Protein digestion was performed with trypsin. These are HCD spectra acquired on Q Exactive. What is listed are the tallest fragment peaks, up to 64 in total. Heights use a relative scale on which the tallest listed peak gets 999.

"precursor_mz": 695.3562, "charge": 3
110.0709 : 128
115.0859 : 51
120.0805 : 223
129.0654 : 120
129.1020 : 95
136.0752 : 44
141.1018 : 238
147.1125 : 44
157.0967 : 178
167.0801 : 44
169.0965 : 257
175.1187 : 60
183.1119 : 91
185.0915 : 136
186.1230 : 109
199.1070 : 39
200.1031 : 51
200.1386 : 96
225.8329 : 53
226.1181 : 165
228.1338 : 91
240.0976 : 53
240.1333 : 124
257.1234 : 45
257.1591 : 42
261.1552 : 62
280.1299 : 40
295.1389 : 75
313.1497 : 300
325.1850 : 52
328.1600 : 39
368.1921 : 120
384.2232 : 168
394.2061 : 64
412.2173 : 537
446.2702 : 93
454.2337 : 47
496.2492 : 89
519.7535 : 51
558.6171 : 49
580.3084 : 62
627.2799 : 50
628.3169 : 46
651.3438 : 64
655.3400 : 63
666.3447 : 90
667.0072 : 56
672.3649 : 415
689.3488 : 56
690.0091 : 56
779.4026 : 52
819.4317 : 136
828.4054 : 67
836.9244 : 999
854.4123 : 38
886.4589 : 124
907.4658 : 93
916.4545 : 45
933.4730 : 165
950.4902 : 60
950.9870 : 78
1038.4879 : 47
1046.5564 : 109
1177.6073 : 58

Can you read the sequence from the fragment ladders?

The precursor ion at m/z 695.3562 carries charge 3+, so its neutral mass is 2083.047 Da.

With water plus a proton (19.018) as the starting point, the y ladder from the C-terminus reads:
y1 147.1125: +128.0947 = K
y2 261.1552: +114.0427 = N
y3 446.2702: +185.1150 = K(+57.02)
y5 672.3649: +226.0947 = a gap (could be E + P, in either order)
y6 819.4317: +147.0668 = F
y7 933.4730: +114.0413 = N
y8 1046.5564: +113.0834 = L/I
y9 1177.6073: +131.0509 = M
What remains between the final y ion and the whole peptide (MH+)? 906.45 = a gap that this step does not resolve

Reading the b ions from the N-terminus, with a proton (1.007) as the start:
b2 185.0915: +184.0842 = a gap (could be P + S, in either order)
b3 313.1497: +128.0582 = Q
b4 412.2173: +99.0676 = V
b6 580.3084: +168.0911 = a gap (could be A + P, in either order)
b7 651.3438: +71.0354 = A
b8 779.4026: +128.0588 = Q
b9 907.4658: +128.0632 = Q

What the steps support is [184.0842]QV[168.0911]AQQMLNF[226.0947]K[Carbamidomethyl]NK; they leave the rest open. L is written for L/I.

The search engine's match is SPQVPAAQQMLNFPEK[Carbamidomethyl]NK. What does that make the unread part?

SP accounts for the 184.0842 gap (calc. 184.085).
PA accounts for the 168.0911 gap (calc. 168.090).
PE accounts for the 226.0947 gap (calc. 226.095).
Its calculated mass is 2083.052 Da, and the precursor gives 2083.047.

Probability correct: 0.85
Peaks accounted for: 120.0805 imm(F), 129.1020 y1-H2O, 141.1018 int PA-CO, 147.1125 y1, 157.0967 a2, 167.0801 b2-H2O, 169.0965 int PA, 185.0915 b2, 200.1031 int AQ, 200.1386 int QV-CO, 226.1181 int PQ, 228.1338 int QV, 240.1333 int PAA, 257.1234 int QQ, 261.1552 y2, 295.1389 b3-H2O, 313.1497 b3, 325.1850 int PQV, 328.1600 int AQQ, 368.1921 int PAAQ, 384.2232 a4, 394.2061 b4-H2O, 412.2173 b4, 446.2702 y3, 496.2492 int PAAQQ, 580.3084 b6, 651.3438 b7, 655.3400 y5-NH3, 666.3447 y17^3, 672.3649 y5, 689.3488 prec-H2O^3, 779.4026 b8, 819.4317 y6, 828.4054 y14-NH3^2, 836.9244 y14^2, 886.4589 y15^2, 907.4658 b9, 916.4545 y7-NH3, 933.4730 y7, 950.4902 y16^2, 950.9870 y16^2+i, 1046.5564 y8, 1177.6073 y9